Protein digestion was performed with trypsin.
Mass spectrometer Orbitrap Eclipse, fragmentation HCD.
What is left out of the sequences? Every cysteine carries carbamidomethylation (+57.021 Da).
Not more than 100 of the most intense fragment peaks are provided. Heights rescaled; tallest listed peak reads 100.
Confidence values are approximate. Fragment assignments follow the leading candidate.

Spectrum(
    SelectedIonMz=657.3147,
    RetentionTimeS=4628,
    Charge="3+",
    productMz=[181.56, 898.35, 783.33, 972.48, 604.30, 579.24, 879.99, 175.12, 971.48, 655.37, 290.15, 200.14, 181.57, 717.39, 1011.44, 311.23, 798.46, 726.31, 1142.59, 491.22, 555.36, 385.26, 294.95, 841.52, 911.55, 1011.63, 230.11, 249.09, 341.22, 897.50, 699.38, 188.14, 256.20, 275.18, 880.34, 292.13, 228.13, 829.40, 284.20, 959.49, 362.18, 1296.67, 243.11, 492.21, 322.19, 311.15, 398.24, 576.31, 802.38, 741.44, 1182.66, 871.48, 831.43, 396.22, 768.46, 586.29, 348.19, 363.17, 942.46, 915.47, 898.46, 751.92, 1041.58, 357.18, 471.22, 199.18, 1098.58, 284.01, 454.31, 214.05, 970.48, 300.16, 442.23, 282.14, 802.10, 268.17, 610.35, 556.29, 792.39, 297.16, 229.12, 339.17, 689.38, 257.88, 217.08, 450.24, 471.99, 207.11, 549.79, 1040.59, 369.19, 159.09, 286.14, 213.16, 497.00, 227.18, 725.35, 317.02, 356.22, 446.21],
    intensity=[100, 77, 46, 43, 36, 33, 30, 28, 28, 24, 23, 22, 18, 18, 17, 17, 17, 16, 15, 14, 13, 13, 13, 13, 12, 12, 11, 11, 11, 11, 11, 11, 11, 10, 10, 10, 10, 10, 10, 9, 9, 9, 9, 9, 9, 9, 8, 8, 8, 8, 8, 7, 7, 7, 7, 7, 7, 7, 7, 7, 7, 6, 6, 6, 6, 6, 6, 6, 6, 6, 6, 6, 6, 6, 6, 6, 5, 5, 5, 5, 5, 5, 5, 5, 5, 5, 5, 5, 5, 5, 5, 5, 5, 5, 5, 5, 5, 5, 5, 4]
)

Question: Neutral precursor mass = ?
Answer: That works out to 1968.922 Da: (m/z − 1.00728) × 3.

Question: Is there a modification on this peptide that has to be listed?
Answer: Yes (oxidation on M2).

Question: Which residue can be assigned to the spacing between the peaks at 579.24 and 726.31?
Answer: Delta = 147.07; match: phenylalanine (F) (residue mass 147.07).

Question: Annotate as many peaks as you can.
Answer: [(175.12, "y1"), (290.15, "y2"), (492.21, "y4"), (579.24, "y5"), (726.31, "y6"), (783.33, "y7"), (898.35, "y8"), (1011.44, "y9"), (249.09, "b2"), (362.18, "b3"), (491.22, "b4"), (604.30, "b5"), (717.39, "b6"), (831.43, "b7"), (959.49, "b8"), (880.34, "y8-H2O"), (586.29, "b5-H2O"), (699.38, "b6-H2O"), (942.46, "b8-NH3"), (576.31, "a5"), (286.14, "internal LDG"), (292.13, "internal GFS"), (341.22, "internal LLN"), (356.22, "internal LEL"), (357.18, "internal QLD"), (471.22, "internal NQLD")]

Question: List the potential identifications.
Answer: TM[Oxidation]LELLNQLDGFSSDDR
How sure: high, 99%